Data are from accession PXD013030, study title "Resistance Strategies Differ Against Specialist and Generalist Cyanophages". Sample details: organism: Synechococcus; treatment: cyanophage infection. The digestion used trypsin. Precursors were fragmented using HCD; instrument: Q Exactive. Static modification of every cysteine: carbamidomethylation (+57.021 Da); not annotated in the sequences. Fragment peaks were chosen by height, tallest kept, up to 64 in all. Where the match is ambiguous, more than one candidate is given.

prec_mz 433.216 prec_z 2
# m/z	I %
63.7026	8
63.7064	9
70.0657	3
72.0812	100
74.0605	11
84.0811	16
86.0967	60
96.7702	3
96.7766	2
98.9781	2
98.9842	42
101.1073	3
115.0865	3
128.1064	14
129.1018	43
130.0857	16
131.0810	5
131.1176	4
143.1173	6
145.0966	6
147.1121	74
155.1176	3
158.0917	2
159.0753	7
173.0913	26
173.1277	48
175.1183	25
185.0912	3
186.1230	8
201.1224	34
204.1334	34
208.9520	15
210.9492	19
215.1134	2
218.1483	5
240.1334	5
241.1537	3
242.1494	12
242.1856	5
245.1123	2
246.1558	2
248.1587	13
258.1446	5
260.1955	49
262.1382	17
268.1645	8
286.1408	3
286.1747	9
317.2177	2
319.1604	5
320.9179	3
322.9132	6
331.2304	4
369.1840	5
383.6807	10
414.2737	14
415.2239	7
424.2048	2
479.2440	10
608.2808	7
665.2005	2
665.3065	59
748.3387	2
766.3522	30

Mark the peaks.
Imm-V at 72.0812, Imm-T at 74.0605, Imm-K-NH3 at 84.0811, Imm-K at 101.1073, y1-H2O at 129.1018, y1-NH3 at 130.0857, internal-TG-CO at 131.0810, y1 at 147.1121, internal-TG at 159.0753, a2 at 173.1277, b2 at 201.1224, b3-H2O at 240.1334, y2 at 248.1587, b3 at 258.1446, y8(2+) at 383.6807, precursor-H2O(2+) at 424.2048, y5 at 479.2440, y6 at 608.2808, y7 at 665.3065, y8-H2O at 748.3387, y8 at 766.3522

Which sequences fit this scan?
VTGEGSSTK (0.99)

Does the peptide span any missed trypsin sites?
No missed cleavages.

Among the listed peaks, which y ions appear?
y1, y2, y5, y6, y7 and y8.